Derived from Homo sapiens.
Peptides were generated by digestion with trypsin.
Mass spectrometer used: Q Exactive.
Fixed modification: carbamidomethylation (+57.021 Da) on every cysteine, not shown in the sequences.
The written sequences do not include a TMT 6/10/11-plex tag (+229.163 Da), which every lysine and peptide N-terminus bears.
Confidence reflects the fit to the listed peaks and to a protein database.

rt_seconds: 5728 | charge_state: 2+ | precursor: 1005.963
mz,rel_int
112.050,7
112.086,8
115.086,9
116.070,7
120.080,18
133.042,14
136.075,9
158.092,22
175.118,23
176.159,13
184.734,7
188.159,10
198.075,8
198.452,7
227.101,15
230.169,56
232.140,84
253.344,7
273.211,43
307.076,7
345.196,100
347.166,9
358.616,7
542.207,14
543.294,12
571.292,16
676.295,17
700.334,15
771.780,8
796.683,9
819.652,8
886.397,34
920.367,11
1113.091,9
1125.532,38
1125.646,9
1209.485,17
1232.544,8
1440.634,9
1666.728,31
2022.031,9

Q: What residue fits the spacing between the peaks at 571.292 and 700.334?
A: Here the gap is 129.042, a match for glutamate (E) with its residue mass of 129.043.

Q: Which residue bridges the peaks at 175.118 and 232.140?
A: A gap of 57.022 fits glycine (G), residue mass 57.021.

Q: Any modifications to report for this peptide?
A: The answer is no.

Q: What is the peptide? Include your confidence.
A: DPEEADYCIQTLDGR
Estimated confidence: high

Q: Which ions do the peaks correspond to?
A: 175.118 -> y1, 232.140 -> y2, 347.166 -> y3, 1125.532 -> y9, 1440.634 -> y12, 1666.728 -> y14, 345.196 -> b1, 571.292 -> b3, 700.334 -> b4, 886.397 -> b6, 1209.485 -> b8, 158.092 -> y1-NH3, 543.294 -> a3, 227.101 -> PE internal, 542.207 -> PEEAD internal, 112.086 -> Imm-R-NH3, 133.042 -> Imm-C(cam), 136.075 -> Imm-Y, 230.169 -> tag ion